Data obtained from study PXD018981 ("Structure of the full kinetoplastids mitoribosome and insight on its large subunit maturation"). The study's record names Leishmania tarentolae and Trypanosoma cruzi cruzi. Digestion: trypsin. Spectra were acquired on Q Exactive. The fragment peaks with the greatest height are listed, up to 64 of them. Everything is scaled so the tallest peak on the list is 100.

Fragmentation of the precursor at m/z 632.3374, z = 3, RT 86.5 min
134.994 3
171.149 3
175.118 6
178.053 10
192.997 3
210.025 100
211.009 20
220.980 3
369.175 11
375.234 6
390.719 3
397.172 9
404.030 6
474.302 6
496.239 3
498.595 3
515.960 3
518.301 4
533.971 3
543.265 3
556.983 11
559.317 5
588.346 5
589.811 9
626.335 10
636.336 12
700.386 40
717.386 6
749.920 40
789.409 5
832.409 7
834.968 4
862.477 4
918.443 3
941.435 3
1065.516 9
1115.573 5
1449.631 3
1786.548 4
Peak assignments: 700.386 (y12^2), 749.920 (y13^2), 636.336 (y11^2), 556.983 (y15^3), 369.175 (a4), 626.335 (precursor-H2O^3), 589.811 (b11^2), 397.172 (b4), 832.409 (y7), 474.302 (y4), 375.234 (y3), 717.386 (y6), 175.118 (y1), 588.346 (y5), 1115.573 (y10), 834.968 (y15^2), 390.719 (b7^2), 496.239 (b5)
ID: (pyro)-QDGLVKRPSVDENVISR
P(correct): 99%
Mods: cyclisation to pyroglutamate on the N-terminus | Formula: C80H135N25O28 | Calculated mass: 1893.9908 Da | Error: -0.2 ppm | Matched intensity: 49% | Bonds covered: 11 of 16 | Species: Trypanosoma cruzi | Neutral mass: 1893.990 Da | Stretches of unproven order: Q1-D2, G3-L4, P8-V10, I15-S16